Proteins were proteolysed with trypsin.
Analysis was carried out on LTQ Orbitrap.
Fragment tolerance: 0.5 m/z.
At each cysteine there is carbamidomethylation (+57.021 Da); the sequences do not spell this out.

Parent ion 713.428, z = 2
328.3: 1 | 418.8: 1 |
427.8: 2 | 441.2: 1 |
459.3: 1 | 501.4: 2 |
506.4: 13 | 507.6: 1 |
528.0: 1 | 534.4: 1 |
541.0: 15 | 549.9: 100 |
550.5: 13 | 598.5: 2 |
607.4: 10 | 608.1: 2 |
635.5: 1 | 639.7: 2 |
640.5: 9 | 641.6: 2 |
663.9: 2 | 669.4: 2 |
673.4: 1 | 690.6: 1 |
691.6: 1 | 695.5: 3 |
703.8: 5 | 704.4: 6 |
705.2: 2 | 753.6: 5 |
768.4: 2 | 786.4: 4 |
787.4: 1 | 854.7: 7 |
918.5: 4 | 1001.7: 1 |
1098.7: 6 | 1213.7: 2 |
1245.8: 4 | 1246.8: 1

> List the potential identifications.
1. VLDPFTIK[+6.0201]PLDR[+6.0201]	99%

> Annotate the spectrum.
506.4 y4, 640.5 y5 +K[+6.0201], 753.6 y6 +I, 854.7 y7 +T, 501.4 y8^2 +F, 1098.7 y9 +P, 549.9 y9^2, 1213.7 y10 +D, 607.4 y10^2, 786.4 b7, 1245.8 b11, 541.0 y9-H2O^2, 598.5 y10-H2O^2, 704.4 precursor-H2O^2, 507.6 y4+i, 641.6 y5+i, 787.4 b7+i, 1246.8 b11+i

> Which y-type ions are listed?
y4, y5, y6, y7, y8, y9 and y10.

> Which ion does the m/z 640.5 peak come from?
The ion at m/z 640.5 is y5, corresponding to the last 5 residues (KPLDR), charge 1+.